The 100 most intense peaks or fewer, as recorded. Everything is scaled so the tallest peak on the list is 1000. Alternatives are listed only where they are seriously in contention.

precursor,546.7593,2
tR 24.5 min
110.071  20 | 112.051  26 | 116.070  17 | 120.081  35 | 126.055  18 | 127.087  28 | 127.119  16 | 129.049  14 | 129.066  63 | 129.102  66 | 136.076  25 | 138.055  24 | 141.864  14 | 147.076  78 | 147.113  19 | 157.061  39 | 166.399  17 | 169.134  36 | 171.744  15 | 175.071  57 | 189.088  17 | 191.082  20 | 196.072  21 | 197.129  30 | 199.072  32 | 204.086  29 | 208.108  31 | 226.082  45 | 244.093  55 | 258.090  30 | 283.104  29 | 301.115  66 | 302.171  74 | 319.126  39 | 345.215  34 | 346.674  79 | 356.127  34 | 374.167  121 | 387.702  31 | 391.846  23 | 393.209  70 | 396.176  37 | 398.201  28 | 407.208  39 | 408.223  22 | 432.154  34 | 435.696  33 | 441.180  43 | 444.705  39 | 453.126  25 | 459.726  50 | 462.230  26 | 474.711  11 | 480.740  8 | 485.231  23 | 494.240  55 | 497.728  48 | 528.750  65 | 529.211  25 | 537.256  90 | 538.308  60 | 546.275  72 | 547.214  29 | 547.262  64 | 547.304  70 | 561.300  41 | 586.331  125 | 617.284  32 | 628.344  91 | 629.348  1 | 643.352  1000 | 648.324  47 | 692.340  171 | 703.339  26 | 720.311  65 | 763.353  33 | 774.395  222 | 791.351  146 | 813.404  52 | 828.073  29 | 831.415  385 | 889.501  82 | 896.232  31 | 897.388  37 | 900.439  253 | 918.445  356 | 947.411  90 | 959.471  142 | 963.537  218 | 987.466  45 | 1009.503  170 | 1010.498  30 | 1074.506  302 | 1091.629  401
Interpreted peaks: 302.17 = y3; 586.33 = y6; 643.35 = y7; 774.40 = y8; 387.70 = y8^2+; 831.42 = y9; 918.45 = y10; 459.73 = y10^2+; 175.07 = b2; 319.13 = b4; 720.31 = b8; 791.35 = b9; 396.18 = b9^2+; 444.71 = b10^2+; 987.47 = b11; 494.24 = b11^2+; 813.40 = y9-H2O; 407.21 = y9-H2O^2+; 900.44 = y10-H2O; 157.06 = b2-H2O; 244.09 = b3-H2O; 301.12 = b4-H2O; 432.15 = b5-H2O; 435.70 = b10-H2O^2+; 485.23 = b11-H2O^2+; 147.08 = a2; 763.35 = a9; 959.47 = a11; 169.13 = int PV-CO; 197.13 = int PV
Plausible peptides:
1. SSSGMGGRAPVS [very high, 99%]
PTMs: none; Monoisotopic mass: 1091.5030 Da; Backbone bonds with an ion: 9 of 11; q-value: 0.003; From protein: RNA-binding motif protein, X chromosome (RBMX, P38159); Location: 173-184; Protein's organism: Homo sapiens; Residues the ladder does not order: G7-R8

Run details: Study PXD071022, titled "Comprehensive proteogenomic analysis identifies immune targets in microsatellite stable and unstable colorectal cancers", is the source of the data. The sample was sourced from Homo sapiens. Recorded for this sample: material: primary tumor tissue (colon); clinical group: gastrointestinal stromal tumor; extract: HLA class I peptides (W6/32 immunoprecipitation). A protease was not used on the sample before the peptides were measured. Recorded on Orbitrap Ascend.